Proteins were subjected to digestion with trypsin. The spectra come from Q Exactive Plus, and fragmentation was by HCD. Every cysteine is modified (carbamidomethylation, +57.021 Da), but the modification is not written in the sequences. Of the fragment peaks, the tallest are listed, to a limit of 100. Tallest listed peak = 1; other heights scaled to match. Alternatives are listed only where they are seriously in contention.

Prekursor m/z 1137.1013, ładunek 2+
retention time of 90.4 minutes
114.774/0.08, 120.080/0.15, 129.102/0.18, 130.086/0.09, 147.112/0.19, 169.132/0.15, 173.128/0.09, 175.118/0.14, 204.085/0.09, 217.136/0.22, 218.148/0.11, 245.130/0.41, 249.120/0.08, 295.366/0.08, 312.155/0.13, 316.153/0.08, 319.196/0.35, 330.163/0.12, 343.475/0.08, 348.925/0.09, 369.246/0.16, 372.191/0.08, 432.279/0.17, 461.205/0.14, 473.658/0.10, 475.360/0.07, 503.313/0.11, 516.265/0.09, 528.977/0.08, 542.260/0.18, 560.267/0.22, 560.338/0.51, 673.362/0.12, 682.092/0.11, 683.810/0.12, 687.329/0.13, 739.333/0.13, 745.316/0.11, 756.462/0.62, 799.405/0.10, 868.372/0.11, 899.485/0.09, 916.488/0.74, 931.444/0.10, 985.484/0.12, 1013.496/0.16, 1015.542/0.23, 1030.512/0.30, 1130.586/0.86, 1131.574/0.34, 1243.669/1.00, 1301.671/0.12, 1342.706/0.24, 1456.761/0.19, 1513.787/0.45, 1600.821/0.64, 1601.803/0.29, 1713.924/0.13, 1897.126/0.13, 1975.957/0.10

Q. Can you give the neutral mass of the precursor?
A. Evaluating 2 × (m/z − 1.00728) gives 2272.188 Da.

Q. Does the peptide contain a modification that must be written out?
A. No.

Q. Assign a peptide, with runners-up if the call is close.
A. LMVSELSGNVIDVCPVGALTAK (0.99)

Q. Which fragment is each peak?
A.
129.102	y1-H2O
130.086	y1-NH3
147.112	y1
217.136	a2
218.148	y2
245.130	b2
312.155	internal-SEL-H2O
319.196	y3
330.163	internal-SEL
432.279	y4
503.313	y5
542.260	b5-H2O
560.267	b5
560.338	y6
673.362	b6
756.462	y8
799.405	b8-H2O
916.488	y9
931.444	b9
1013.496	b10-NH3
1015.542	y10
1030.512	b10
1130.586	y11
1243.669	y12
1342.706	y13
1456.761	y14
1513.787	y15
1600.821	y16
1713.924	y17

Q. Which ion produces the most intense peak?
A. Assignment for m/z 1243.669: y12, i.e. the last 12 residues (IDVCPVGALTAK), charge 1+.